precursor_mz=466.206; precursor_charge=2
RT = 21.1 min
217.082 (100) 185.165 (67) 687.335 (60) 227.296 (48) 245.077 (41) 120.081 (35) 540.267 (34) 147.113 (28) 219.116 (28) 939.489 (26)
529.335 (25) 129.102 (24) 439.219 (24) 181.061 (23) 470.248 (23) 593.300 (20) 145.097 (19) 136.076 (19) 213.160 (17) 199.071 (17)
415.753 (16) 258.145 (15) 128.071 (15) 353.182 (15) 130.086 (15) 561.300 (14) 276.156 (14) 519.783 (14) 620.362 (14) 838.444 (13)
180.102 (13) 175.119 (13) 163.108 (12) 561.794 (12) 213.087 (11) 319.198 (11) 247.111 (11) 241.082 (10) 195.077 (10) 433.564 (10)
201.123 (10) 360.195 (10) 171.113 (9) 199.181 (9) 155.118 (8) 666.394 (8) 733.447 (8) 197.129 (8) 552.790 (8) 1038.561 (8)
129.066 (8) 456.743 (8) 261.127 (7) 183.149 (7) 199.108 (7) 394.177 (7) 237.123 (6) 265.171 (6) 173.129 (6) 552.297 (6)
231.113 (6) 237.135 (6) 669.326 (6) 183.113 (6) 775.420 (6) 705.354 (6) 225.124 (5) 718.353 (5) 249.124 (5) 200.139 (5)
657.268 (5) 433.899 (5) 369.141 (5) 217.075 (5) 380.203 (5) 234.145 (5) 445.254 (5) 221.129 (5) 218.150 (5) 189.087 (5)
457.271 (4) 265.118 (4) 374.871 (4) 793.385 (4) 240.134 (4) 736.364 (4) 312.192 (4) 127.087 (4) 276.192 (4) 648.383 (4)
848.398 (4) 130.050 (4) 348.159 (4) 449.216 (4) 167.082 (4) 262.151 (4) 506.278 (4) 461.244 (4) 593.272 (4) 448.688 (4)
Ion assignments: {"F immonium": 120.081, "y1-H2O": 129.102, "y1-NH3": 130.086, "Y immonium": 136.076, "y1": 147.113, "a2": 217.082, "b2": 245.077, "y2-H2O": 258.145, "y2": 276.156, "y3": 439.219, "y4": 540.267, "y5-H2O": 669.326, "y5": 687.335}
Best hit: DEFTYEK, probability 0.99
Monoisotopic mass: 930.3971 Da
Explained intensity: 33%
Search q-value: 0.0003
From protein: E3 ubiquitin-protein ligase RNF13 (RNF13, O43567)
Measured neutral mass: 930.397 Da
Looks chimeric with: VIM[Oxidation]VTGDHPITAK (3+, m/z 466.59): b2 213.160, y2 218.150, y3 319.198, b3 360.195, y5 529.335, y6 666.394, y8 838.444, y9 939.489, y10 1038.561

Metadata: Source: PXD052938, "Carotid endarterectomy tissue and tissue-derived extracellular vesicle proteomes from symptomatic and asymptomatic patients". The sample under study is from Homo sapiens. Enzymatic digestion was performed using trypsin. Precursors were fragmented using HCD; instrument: Orbitrap Exploris 480.